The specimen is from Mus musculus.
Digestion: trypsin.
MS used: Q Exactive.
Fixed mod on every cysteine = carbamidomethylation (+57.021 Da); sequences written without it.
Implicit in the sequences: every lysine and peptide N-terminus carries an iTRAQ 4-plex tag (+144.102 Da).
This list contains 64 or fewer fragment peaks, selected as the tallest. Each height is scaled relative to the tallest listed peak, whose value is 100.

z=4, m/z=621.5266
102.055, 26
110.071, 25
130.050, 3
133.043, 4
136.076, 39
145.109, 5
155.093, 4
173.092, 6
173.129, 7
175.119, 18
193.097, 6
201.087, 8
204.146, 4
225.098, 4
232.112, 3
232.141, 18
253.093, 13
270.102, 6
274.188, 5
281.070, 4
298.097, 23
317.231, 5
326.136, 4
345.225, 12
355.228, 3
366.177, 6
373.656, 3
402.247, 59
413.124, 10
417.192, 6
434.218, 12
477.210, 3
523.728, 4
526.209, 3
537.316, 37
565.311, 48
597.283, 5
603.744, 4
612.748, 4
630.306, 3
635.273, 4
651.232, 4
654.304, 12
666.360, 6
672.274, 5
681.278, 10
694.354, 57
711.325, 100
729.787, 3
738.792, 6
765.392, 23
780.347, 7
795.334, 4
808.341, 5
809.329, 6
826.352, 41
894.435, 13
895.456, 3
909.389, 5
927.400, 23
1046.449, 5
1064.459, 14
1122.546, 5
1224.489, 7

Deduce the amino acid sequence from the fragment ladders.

Taking the precursor at m/z 621.5266 with its charge of 4+, we get a neutral mass of 2482.077 Da.

y series | from C-terminus | start H2O + H+ (19.018):
y1 175.119: +156.101 = R
y2 274.188: +99.069 = V
y3 434.218: +160.030 = C(+57.02)
y4 597.283: +163.065 = Y
y5 654.304: +57.021 = G
y6 711.325: +57.021 = G
y7 826.352: +115.027 = maybe D
y8 927.400: +101.048 = T
y9 1064.459: +137.059 = H
y10 1224.489: +160.030 = C(+57.02)
From the final y ion to the full peptide (MH+): 1258.60 = a gap (residues unknown)

With a proton (1.007) as the starting point, the b ladder from the N-terminus reads:
b1 232.141: +231.134 = S with the terminal +144.10
b2 345.225: +113.084 = L/I
b3 402.247: +57.022 = G
b4 565.311: +163.064 = Y
b5 694.354: +129.043 = E
b6 765.392: +71.038 = A
b7 894.435: +129.043 = E
b9 1122.546: +228.111 = a gap that fits D + L/I, or E + V, or M + P (order open)

Across the two ladders, b 1122.546 to the complement of y 1224.489: 137.06 = H

From these steps alone: SLGYEAE<228.111>HCHT<115.027>GGYCVR. Read L as L or I.

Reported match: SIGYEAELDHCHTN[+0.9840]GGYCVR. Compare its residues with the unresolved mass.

228.111: LD, 228.111 by calculation
115.027: N[+0.9840], 115.027 by calculation
Whole peptide: calculated 2482.076 Da, measured 2482.077.

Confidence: 99%
Ions assigned: 711.325 (y6), 402.247 (b3), 694.354 (b5), 565.311 (b4), 826.352 (y7), 136.076 (immonium Y), 537.316 (a4), 102.055 (immonium E), 110.071 (immonium H), 298.097 (internal-HC), 765.392 (b6), 927.400 (y8), 175.119 (y1), 232.141 (b1), 1064.459 (y9), 253.093 (internal-DH), 894.435 (b7), 345.225 (b2), 434.218 (y3), 654.304 (y5), 681.278 (y11++), 413.124 (internal-DHC), 201.087 (internal-EA), 1224.489 (y10), 809.329 (y7-NH3), 666.360 (a5), 417.192 (y3-NH3), 270.102 (internal-HC-CO), 366.177 (internal-LDH), 173.092 (internal-EA-CO), 738.792 (y12++), 317.231 (a2), 1046.449 (y9-H2O), 909.389 (y8-H2O), 597.283 (y4), 274.188 (y2), 1122.546 (b9), 145.109 (intact tag), 672.274 (y11-H2O++), 204.146 (a1), 795.334 (y13++), 133.043 (immonium C(cam)), 603.744 (y10-H2O++), 225.098 (internal-DH-CO), 612.748 (y10++), 523.728 (y9-H2O++), 526.209 (internal-LDHC), 729.787 (y12-H2O++), 630.306 (b10++)